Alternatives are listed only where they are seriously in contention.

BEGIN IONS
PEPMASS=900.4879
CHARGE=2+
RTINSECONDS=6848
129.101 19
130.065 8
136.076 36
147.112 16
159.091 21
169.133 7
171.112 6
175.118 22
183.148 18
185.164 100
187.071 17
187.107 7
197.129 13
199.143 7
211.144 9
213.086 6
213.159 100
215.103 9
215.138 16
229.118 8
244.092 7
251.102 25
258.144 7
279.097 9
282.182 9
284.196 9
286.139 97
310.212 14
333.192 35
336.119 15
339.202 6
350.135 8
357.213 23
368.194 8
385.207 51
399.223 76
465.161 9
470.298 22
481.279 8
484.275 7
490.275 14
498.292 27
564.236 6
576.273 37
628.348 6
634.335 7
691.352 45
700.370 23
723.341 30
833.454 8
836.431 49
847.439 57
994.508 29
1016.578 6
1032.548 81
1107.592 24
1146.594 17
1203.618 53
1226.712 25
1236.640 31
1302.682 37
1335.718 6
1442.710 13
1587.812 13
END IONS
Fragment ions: 147.112: y1 | 333.192: y2 | 576.273: y4 | 723.341: y5 | 836.431: y6 | 1032.548: y8 | 1146.594: y9 | 1203.618: y10 | 1302.682: y11 | 1587.812: y14 | 213.159: b2 | 284.196: b3 | 399.223: b4 | 498.292: b5 | 129.101: y1-H2O | 185.164: a2 | 470.298: a5 | 169.133: internal PV-CO | 171.112: internal VA | 187.071: internal AD | 187.107: internal DV-CO | 197.129: internal PV | 199.143: internal VV | 215.103: internal DV | 244.092: internal NE | 286.139: internal VAD | 310.212: internal PVL | 368.194: internal VGNP | 385.207: internal VADV | 700.370: internal PVLFNE | 159.091: imm(W)
Hits:
* IVADVVGNPVLFNEWK, probability 99%
PTMs: none
Elemental formula: C85H130N20O23
Matched intensity: 66%
Backbone bonds with an ion: 12 of 15
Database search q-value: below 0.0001
Likely also present: DYGEVELFGVGGSPFAR (2+, m/z 900.43): 175.118: y1 | 279.097: b2 | 336.119: b3 | 465.161: b4 | 490.275: y4 | 691.352: y7 | 847.439: y9 | 994.508: y10 | 1107.592: y11 | 1236.640: y12

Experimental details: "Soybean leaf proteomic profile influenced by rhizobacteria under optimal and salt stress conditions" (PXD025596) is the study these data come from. Sampled organism(s): Glycine max. Conditions of this sample: material: leaf; setting: growth chamber, vermiculite; time: 28 days after planting. The peptides come from proteins digested with trypsin. Acquisition was done on Q Exactive HF.